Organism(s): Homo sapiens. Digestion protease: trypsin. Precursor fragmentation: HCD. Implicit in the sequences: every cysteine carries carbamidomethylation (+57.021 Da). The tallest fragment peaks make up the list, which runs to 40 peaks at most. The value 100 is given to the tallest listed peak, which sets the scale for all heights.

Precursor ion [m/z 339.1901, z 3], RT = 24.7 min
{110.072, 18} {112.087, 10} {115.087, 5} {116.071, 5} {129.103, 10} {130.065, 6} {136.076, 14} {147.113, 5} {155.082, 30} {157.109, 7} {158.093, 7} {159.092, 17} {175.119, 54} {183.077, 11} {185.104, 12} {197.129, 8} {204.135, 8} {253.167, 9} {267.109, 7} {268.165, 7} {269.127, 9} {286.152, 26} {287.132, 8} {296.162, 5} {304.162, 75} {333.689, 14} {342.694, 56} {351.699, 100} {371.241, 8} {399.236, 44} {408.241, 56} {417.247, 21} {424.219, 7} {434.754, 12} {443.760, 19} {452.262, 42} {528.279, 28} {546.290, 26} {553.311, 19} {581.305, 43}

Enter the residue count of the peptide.
The peptide is 8 residues long.

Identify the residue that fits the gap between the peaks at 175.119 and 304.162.
Peak-to-peak difference 129.043; matches glutamate (E), residue mass 129.043.

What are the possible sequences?
EALREIER
Probability: 0.99
Alternative assignments: none

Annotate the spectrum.
y1: 175.12
y2: 304.16
y3: 417.25
y4: 546.29
y5++: 351.70
y6++: 408.24
y7++: 443.76
y1-H2O: 157.11
y1-NH3: 158.09
y2-H2O: 286.15
y2-NH3: 287.13
y3-H2O: 399.24
y4-H2O: 528.28
y5-H2O++: 342.69
y7-H2O++: 434.75
b2-H2O: 183.08
b3-H2O: 296.16
b4-H2O: 452.26
b5-H2O: 581.31
imm. R-NH3: 112.09